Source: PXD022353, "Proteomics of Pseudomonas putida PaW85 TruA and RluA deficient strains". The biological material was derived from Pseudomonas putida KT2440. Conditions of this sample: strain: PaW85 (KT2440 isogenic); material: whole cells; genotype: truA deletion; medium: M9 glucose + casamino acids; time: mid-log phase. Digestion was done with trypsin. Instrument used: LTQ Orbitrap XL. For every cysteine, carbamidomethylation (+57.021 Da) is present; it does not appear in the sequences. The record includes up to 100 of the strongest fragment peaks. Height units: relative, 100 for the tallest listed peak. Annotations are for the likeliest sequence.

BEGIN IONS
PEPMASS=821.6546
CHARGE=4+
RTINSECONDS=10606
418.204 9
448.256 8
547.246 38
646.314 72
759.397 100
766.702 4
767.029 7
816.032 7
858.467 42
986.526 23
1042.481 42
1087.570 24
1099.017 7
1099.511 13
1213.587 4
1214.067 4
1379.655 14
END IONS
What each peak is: 418.204 (y_3 +NER), 547.246 (y_4 +E), 646.314 (y_5 +V), 759.397 (y_6 +L), 858.467 (y_7 +V), 986.526 (y_8 +Q), 1087.570 (y_9 +T), 1379.655 (b_13), 1042.481 (b_19^2+), 1099.017 (b_20^2+ +L), 766.702 (b_21^3+ +T), 767.029 (b_21^3+ isotope), 1099.511 (b_20^2+ isotope)
Peptide: KVEISESGDSSFIKGDQM(ox)ELTQVLVENER (90%)
Calculated monoisotopic mass: 3282.5926 Da | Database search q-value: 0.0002 | Protein match: DNA-directed RNA polymerase subunit beta' (rpoC, Q88QP1) | Neutral mass: 3282.589 Da